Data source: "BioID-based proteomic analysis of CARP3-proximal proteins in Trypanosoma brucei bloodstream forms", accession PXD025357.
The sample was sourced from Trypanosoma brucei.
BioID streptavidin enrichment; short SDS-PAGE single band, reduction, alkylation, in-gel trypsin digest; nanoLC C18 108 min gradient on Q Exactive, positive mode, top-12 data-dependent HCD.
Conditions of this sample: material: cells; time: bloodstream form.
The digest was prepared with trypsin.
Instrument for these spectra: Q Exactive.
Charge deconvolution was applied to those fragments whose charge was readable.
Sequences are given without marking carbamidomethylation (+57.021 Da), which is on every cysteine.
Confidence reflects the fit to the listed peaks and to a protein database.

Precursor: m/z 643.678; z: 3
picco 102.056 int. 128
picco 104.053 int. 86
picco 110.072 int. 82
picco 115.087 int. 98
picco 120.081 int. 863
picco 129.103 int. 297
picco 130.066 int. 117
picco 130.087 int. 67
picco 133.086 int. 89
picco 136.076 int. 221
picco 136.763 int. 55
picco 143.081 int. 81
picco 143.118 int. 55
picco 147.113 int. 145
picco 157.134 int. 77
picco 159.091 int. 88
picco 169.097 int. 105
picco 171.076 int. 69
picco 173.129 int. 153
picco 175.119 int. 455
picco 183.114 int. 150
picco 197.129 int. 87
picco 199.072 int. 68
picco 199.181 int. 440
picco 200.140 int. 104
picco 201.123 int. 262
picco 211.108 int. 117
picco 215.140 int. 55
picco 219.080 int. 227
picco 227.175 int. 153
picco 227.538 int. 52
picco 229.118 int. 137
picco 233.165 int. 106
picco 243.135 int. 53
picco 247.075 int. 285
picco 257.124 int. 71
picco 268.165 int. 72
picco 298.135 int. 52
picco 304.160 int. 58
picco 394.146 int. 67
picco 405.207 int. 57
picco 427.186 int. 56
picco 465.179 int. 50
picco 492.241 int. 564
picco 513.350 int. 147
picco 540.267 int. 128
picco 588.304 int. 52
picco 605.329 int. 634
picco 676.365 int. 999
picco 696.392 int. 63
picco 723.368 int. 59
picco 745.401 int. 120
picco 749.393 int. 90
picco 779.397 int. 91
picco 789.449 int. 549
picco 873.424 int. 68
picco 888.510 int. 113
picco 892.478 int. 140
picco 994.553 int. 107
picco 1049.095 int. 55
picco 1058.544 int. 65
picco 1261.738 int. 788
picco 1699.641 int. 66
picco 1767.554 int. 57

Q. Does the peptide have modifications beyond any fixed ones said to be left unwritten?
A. No modification to report.

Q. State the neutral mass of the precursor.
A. First m/z − 1.00728, then × 3: 1928.012 Da.

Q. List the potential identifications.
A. EVESLLSDPAVLALSTER
Estimated confidence: near certain

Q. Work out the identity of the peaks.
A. 102.056 a1 | 175.119 y1 | 201.123 a2 | 211.108 b2-18 | 229.118 b2 | 268.165 PAV internal | 304.160 y2 | 405.207 y3 | 427.186 b4-18 | 492.241 y4 | 540.267 b5-18 | 588.304 y5-17 | 605.329 y5 | 676.365 y6 | 789.449 y7 | 873.424 b8 | 888.510 y8